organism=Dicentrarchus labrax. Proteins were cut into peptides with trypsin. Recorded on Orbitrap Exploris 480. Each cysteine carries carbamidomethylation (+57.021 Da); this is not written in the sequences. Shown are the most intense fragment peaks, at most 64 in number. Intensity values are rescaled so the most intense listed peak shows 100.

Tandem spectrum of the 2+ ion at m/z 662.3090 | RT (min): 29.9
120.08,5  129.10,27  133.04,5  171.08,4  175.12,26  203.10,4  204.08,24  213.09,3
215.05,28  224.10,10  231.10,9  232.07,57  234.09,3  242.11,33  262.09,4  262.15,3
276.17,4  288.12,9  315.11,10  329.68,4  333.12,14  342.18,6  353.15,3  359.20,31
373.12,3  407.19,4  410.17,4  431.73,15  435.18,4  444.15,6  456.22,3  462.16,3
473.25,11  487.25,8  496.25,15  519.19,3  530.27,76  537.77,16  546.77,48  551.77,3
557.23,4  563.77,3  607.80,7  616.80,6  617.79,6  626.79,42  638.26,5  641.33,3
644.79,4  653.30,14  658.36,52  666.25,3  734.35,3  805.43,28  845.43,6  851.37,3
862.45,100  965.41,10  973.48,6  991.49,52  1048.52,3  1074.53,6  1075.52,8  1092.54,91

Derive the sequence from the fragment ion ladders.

Precursor at m/z 662.3090 and 2+, hence neutral mass 1322.603 Da.

Reading the y ions from the C-terminus, with water plus a proton (19.018) as the start:
y1 175.12: +156.10 = R
y2 262.15: +87.03 = S
y3 359.20: +97.05 = P
y4 473.25: +114.05 = N
y5 530.27: +57.02 = G
y6 658.36: +128.09 = K
y7 805.43: +147.07 = F
y8 862.45: +57.02 = G
y9 991.49: +129.04 = E
y10 1092.54: +101.05 = T
Remaining mass between the last y ion and MH+: 231.07 = possibly A + C(+57.02)

Stepping through the b ions from the N-terminus, beginning from a proton (1.007):
b2 232.07: +231.06 = possibly A + C(+57.02)
b3 333.12: +101.05 = T
b4 462.16: +129.04 = E
b5 519.19: +57.03 = G
b6 666.25: +147.06 = F
b8 851.37: +185.12 = possibly G + K
b9 965.41: +114.04 = N
How far from the last b ion to MH+ minus water? 340.19 = a gap, not read here

Combined: <231.06>TEGFKGNPSR. These steps give only the mass of each gap.

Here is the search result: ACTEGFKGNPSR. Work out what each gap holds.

231.06 = AC(cam) (calculated 231.068)
The peptide's calculated mass is 1322.604 Da.

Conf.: confident
Peaks accounted for:
| m/z | ion |
|---|---|
| 862.45 | y8 |
| 1092.54 | y10 |
| 530.27 | y5 |
| 232.07 | b2 |
| 991.49 | y9 |
| 658.36 | y6 |
| 546.77 | y10(2+) |
| 626.79 | y11(2+) |
| 359.20 | y3 |
| 805.43 | y7 |
| 175.12 | y1 |
| 204.08 | a2 |
| 537.77 | y10-18(2+) |
| 431.73 | y8(2+) |
| 496.25 | y9(2+) |
| 333.12 | b3 |
| 653.30 | precursor-18(2+) |
| 473.25 | y4 |
| 315.11 | b3-18 |
| 965.41 | b9 |
| 288.12 | internal-TEG |
| 231.10 | internal-TE |
| 1075.52 | y10-17 |
| 487.25 | y9-18(2+) |
| 845.43 | y8-17 |
| 617.79 | y11-18(2+) |
| 1074.53 | y10-18 |
| 444.15 | b4-18 |
| 342.18 | y3-17 |
| 973.48 | y9-18 |
| 133.04 | immonium C(cam) |
| 120.08 | immonium F |
| 638.26 | a6 |
| 262.09 | internal-CT |
| 276.17 | internal-FK |
| 329.68 | y6(2+) |
| 203.10 | internal-TE-28 |
| 851.37 | b8 |
| 666.25 | b6 |
| 262.15 | y2 |
| 641.33 | y6-17 |
| 456.22 | y4-17 |
| 519.19 | b5 |
| 213.09 | internal-TE-18 |
| 462.16 | b4 |